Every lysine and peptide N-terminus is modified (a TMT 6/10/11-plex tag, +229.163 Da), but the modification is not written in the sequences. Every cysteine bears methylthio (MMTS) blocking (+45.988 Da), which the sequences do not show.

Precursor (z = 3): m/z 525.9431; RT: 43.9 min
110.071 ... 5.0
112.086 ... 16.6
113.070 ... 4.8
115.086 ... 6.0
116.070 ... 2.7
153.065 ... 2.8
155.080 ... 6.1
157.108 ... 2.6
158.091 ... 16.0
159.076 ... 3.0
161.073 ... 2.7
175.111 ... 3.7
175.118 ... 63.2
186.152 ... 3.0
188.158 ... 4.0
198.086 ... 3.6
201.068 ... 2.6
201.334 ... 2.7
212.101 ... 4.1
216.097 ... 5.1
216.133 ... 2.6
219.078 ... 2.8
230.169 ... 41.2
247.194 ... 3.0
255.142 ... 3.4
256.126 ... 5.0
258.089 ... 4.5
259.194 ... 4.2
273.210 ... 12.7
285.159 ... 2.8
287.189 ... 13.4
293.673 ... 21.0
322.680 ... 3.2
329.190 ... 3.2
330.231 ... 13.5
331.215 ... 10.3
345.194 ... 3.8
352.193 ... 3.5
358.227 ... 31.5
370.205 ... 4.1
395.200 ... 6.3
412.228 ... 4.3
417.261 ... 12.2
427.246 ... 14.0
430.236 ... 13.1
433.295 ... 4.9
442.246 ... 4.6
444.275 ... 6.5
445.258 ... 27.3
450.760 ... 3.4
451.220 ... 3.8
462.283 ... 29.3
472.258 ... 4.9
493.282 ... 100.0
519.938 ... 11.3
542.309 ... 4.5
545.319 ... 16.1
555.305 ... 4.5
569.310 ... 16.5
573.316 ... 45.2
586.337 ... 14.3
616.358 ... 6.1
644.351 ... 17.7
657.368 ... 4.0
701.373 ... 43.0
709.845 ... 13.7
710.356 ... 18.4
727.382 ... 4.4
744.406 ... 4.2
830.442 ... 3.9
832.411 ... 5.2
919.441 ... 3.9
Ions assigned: {"y1+": 175.118, "y2+": 331.215, "y5+": 586.337, "y5++": 293.673, "y6+": 657.368, "y6++": 329.190, "y7+": 744.406, "b1+": 287.189, "b2+": 358.227, "b3+": 445.258, "b4+": 573.316, "b5+": 644.351, "b6+": 701.373, "b7+": 832.411, "b8+": 919.441, "y1-H2O+": 157.108, "y1-NH3+": 158.091, "y4-NH3+": 472.258, "y5-NH3+": 569.310, "y5-NH3++": 285.159, "y7-NH3+": 727.382, "b3-H2O+": 427.246, "b4-H2O+": 555.305, "a1+": 259.194, "a2+": 330.231, "a3+": 417.261, "a4+": 545.319, "a5+": 616.358, "precursor-H2O+++": 519.938, "internal PG": 155.080, "internal AS": 159.076, "internal SQ-H2O": 198.086, "internal MS-H2O": 201.068, "internal SQ": 216.097, "internal MS": 219.078, "internal SAP": 256.126, "internal PGTR": 412.228, "immonium R-NH3": 112.086, "cleaved tag": 230.169}
Likeliest peptide: GASQAGMSAPGTRR (confidence 99%)
Chemical formula: C60[13C]4H111N22[15N]O21S
Error: -4.8 ppm
Backbone bonds with an ion: 11 of 13
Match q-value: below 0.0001
Stretches of unproven order: P10-T12

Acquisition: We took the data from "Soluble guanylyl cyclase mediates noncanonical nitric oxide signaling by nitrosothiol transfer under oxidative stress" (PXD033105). The study's record names Mus musculus and Rattus norvegicus. Proteolytic enzyme: trypsin. Data acquired on Q Exactive HF.